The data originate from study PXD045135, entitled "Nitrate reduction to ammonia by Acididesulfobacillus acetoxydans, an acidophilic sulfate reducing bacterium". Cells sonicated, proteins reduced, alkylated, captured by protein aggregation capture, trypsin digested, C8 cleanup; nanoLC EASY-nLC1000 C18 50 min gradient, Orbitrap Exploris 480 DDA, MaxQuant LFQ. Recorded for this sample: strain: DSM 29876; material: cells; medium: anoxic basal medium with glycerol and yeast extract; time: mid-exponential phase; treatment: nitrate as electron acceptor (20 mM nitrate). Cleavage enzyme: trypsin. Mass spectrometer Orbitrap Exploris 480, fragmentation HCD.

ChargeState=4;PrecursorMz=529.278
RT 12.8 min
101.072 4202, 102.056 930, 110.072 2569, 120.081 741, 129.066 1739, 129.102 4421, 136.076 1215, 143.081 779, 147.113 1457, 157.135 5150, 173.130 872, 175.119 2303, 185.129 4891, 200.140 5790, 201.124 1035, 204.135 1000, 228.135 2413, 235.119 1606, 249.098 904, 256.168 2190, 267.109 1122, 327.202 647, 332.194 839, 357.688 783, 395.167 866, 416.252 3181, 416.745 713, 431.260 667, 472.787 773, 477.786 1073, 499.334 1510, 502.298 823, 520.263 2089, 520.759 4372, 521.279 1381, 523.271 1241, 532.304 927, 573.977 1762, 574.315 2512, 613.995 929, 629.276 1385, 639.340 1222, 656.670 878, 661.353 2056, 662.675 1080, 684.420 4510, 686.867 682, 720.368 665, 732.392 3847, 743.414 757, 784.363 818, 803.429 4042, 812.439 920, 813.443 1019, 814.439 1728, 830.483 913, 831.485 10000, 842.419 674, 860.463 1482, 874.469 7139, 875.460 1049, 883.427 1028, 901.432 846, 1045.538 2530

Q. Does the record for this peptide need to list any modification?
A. Yes. Modification list: dioxidation on W14.

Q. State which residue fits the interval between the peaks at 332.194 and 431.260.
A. The observed gap, 99.066, agrees with the residue mass of valine (V), 99.068.

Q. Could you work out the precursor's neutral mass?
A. The expression (m/z − 1.00728) × 4 evaluates to 2113.083 Da.

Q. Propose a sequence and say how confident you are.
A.
1) GAEHPHLAQKPEVW[+31.9898]AVQGK (90%)

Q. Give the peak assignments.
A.
mz,ion
147.113,y1
204.135,y2
332.194,y3
431.260,y4
502.298,y5
720.368,y6
1045.538,y9
523.271,y9^2
686.867,y12^2
743.414,y13^2
860.463,y15^2
573.977,y15^3
662.675,y17^3
129.066,b2
395.167,b4
629.276,b6
842.419,b15^2
656.670,b18^3
129.102,y1-H2O
803.429,y14-NH3^2
883.427,b16-NH3^2
101.072,a2
102.056,Imm-E
110.072,Imm-H
574.315,y15^3+i

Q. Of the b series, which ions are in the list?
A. b2, b4, b6, b15 and b18.

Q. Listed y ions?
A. y1, y2, y3, y4, y5, y6, y9, y12, y13, y15 and y17.